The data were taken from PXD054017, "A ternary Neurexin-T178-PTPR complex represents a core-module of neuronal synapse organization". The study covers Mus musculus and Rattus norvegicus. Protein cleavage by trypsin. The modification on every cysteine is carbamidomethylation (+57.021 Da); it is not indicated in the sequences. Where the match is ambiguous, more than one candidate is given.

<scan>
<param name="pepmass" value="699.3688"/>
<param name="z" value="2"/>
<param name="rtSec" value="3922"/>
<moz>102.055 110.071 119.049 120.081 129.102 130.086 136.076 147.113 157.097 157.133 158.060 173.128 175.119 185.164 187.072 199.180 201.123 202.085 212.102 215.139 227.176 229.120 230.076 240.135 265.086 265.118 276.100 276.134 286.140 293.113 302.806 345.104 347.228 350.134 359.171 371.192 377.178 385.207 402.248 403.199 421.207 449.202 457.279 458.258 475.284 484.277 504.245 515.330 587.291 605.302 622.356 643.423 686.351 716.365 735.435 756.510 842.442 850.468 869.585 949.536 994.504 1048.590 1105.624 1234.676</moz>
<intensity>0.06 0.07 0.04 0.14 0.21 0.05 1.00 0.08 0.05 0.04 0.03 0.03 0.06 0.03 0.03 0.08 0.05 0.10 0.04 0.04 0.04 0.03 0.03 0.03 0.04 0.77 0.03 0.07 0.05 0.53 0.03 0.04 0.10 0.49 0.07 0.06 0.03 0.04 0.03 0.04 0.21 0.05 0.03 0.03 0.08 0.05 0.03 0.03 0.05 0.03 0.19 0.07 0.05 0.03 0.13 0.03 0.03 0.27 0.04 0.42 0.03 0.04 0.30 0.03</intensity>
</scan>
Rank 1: YEGVVDIFQTVK
Certainty: 99%
PTMs: none
Precursor error: -0.6 ppm
Bond coverage: 10 of 11
Order taken from the database: T10-V11
Interpreted peaks:
| m/z | ion |
|---|---|
| 102.055 | Imm-E |
| 120.081 | Imm-F |
| 129.102 | y1-H2O |
| 130.086 | y1-NH3 |
| 136.076 | Imm-Y |
| 147.113 | y1 |
| 157.097 | int. GV |
| 173.128 | int. TV-CO |
| 187.072 | int. EG |
| 201.123 | int. TV |
| 229.120 | int. DI |
| 265.118 | a2 |
| 276.134 | int. FQ |
| 286.140 | int. EGV |
| 293.113 | b2 |
| 347.228 | y3 |
| 350.134 | b3 |
| 371.192 | int. GVVD |
| 385.207 | int. EGVV |
| 421.207 | a4 |
| 449.202 | b4 |
| 457.279 | y4-H2O |
| 458.258 | y4-NH3 |
| 475.284 | y4 |
| 504.245 | int. DIFQ |
| 622.356 | y5 |
| 735.435 | y6 |
| 850.468 | y7 |
| 949.536 | y8 |
| 1105.624 | y10 |
| 1234.676 | y11 |